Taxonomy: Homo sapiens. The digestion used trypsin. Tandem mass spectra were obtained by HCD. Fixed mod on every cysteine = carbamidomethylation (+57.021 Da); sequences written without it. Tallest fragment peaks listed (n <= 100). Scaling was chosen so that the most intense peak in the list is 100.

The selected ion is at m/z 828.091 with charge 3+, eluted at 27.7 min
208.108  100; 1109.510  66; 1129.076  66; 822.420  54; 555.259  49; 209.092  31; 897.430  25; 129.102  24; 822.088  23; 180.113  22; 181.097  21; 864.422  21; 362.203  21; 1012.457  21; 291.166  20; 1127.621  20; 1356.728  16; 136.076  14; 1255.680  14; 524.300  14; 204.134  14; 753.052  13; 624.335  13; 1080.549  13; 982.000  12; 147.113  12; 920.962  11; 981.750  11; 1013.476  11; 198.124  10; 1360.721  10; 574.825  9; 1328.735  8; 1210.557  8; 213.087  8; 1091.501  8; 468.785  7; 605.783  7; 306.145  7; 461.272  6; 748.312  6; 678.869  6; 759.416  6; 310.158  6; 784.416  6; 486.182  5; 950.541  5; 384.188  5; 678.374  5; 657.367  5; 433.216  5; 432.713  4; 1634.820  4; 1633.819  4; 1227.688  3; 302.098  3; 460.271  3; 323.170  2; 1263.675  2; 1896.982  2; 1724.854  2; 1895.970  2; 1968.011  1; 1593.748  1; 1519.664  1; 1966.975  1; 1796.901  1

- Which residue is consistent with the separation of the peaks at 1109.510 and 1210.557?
  Observed difference: 101.047. Matching residue: threonine (T). Residue mass: 101.048.

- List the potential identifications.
  QPPPSIRLPSAQTPN[Deamidated]GTDYVASGK - almost certain

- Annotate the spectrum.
  208.108 → b2-H2O
1109.510 → y11
1129.076 → y22++
822.420 → prec-NH3+++
555.259 → y11++
209.092 → b2-NH3
897.430 → y9
129.102 → y1-H2O
822.088 → prec-H2O+++
362.203 → y4
1012.457 → y10
291.166 → y3
1127.621 → b11-NH3
1356.728 → b13-NH3
136.076 → imm(Y)
1255.680 → b12-NH3
204.134 → y2
753.052 → y22+++
624.335 → y6
1080.549 → y21++
147.113 → y1
920.962 → b18-H2O++
198.124 → a2
1210.557 → y12
213.087 → int PN[Deamidated]
1091.501 → y11-H2O
605.783 → y12++
306.145 → b3-NH3
461.272 → y5
678.869 → b13-NH3++
759.416 → b7-NH3
784.416 → b15-H2O++
486.182 → int PN[Deamidated]GTD
384.188 → int PSAQ
678.374 → b13-H2O++
323.170 → b3
1593.748 → y16